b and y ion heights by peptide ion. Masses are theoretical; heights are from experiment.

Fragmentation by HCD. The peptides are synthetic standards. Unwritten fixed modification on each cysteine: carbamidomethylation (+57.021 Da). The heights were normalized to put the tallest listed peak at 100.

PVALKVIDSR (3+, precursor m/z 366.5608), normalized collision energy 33
> [175.119 10] [y1]
> [197.128 17] [b2]
> [245.635 1] [y4(2+)]
> [255.176 1] [b5(2+)]
> [262.151 100] [y2]
> [268.166 35] [b3]
> [304.710 2] [b6(2+)]
> [359.216 8] [y6(2+)]
> [377.178 25] [y3]
> [381.250 6] [b4]
> [415.758 2] [y7(2+)]
> [451.277 3] [y8(2+)]
> [490.262 36] [y4]
> [500.811 1] [y9(2+)]
> [509.345 2] [b5]
> [589.330 37] [y5]
> [608.413 1] [b6]
> [717.425 15] [y6]
> [830.509 5] [y7]
> [901.547 1] [y8]

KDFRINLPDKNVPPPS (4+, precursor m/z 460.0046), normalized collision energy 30
> [106.050 100] [y1]
> [203.103 89] [y2]
> [244.129 9] [b2]
> [300.155 24] [y3]
> [387.716 15] [b6(2+)]
> [397.208 19] [y4]
> [444.259 17] [b7(2+)]
> [480.937 74] [b12(3+)]
> [513.288 52] [b13(3+)]
> [531.963 23] [y14(3+)]
> [532.293 28] [y10(2+)]
> [545.639 14] [b14(3+)]
> [550.298 63] [b9(2+)]
> [614.346 45] [b10(2+)]
> [645.856 18] [y12(2+)]
> [671.367 8] [b11(2+)]

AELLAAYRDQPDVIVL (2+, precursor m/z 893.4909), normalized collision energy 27
> [132.102 5] [y1]
> [201.087 50] [b2]
> [231.170 72] [y2]
> [314.171 100] [b3]
> [344.254 13] [y3]
> [427.255 41] [b4]
> [443.323 1] [y4]
> [498.292 33] [b5]
> [566.293 22] [b10(2+)]
> [569.329 24] [b6]
> [614.820 4] [b11(2+)]
> [655.403 16] [y6]
> [672.333 72] [b12(2+)]
> [721.867 79] [b13(2+)]
> [732.393 6] [b7]
> [778.409 13] [b14(2+)]
> [827.944 3] [b15(2+)]
> [888.494 9] [b8]
> [1003.521 9] [b9]
> [1054.589 5] [y9]
> [1131.579 82] [b10]
> [1217.652 9] [y10]
> [1228.632 4] [b11]
> [1288.690 10] [y11]
> [1343.659 32] [b12]
> [1359.727 10] [y12]
> [1442.727 52] [b13]
> [1472.811 3] [y13]
> [1555.812 29] [b14]
> [1654.880 1] [b15]

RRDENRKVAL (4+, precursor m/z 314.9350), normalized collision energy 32
> [132.102 32] [y1]
> [157.108 11] [b2(2+)]
> [203.139 6] [y2]
> [214.622 47] [b3(2+)]
> [276.479 15] [b6(3+)]
> [279.143 12] [b4(2+)]
> [313.210 3] [b2]
> [319.178 100] [b7(3+)]
> [336.165 5] [b5(2+)]
> [352.200 15] [b8(3+)]
> [375.879 6] [b9(3+)]
> [414.215 34] [b6(2+)]
> [428.236 3] [b3]
> [478.263 10] [b7(2+)]
> [527.797 7] [b8(2+)]
> [671.322 4] [b5]

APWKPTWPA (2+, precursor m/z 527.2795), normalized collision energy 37
> [169.097 9] [b2]
> [187.108 100] [y2]
> [355.176 6] [b3]
> [373.187 4] [y3]
> [434.229 1] [b7(2+)]
> [483.271 4] [b4]
> [491.761 4] [y8(2+)]
> [571.287 7] [y5]
> [580.324 1] [b5]
> [681.372 4] [b6]
> [699.382 9] [y6]
> [867.451 8] [b7]
> [885.462 4] [y7]

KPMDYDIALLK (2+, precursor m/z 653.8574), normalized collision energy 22
> [147.113 25] [y1]
> [226.155 18] [b2]
> [260.197 24] [y2]
> [357.195 5] [b3]
> [373.281 7] [y3]
> [444.318 5] [y4]
> [467.721 5] [b8(2+)]
> [472.222 12] [b4]
> [524.263 7] [b9(2+)]
> [541.284 2] [y9(2+)]
> [557.402 24] [y5]
> [580.805 4] [b10(2+)]
> [589.810 100] [y10(2+)]
> [635.286 3] [b5]
> [672.429 4] [y6]
> [750.313 19] [b6]
> [835.492 15] [y7]
> [863.397 4] [b7]
> [934.434 13] [b8]
> [950.519 11] [y8]
> [1047.518 28] [b9]
> [1081.560 21] [y9]
> [1160.602 21] [b10]
> [1178.613 48] [y10]